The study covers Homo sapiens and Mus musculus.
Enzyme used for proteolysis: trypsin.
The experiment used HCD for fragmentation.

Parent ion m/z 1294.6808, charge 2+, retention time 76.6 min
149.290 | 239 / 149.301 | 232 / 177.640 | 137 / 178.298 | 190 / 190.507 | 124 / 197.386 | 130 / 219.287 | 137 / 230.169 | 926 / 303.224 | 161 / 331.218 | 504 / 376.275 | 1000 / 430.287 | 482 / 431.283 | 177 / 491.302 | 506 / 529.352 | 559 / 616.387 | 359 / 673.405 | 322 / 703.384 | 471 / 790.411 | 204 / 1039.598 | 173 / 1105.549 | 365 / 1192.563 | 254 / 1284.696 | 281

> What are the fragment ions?
376.275 y(1) | 491.302 y(2) | 703.384 y(4) | 790.411 y(5) | 1105.549 y(8) | 1192.563 y(9) | 331.218 b(1) | 430.287 b(2) | 529.352 b(3) | 616.387 b(4) | 673.405 b(5) | 303.224 a(1) | 230.169 intact tag

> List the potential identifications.
(+229.16)-TVVSGPLGVEDISPSMSPDDK(+229.16) [99%]

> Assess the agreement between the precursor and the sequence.
A theoretical m/z of 1294.6801 puts the error at +0.5 ppm.

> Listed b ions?
b1, b2, b3, b4 and b5.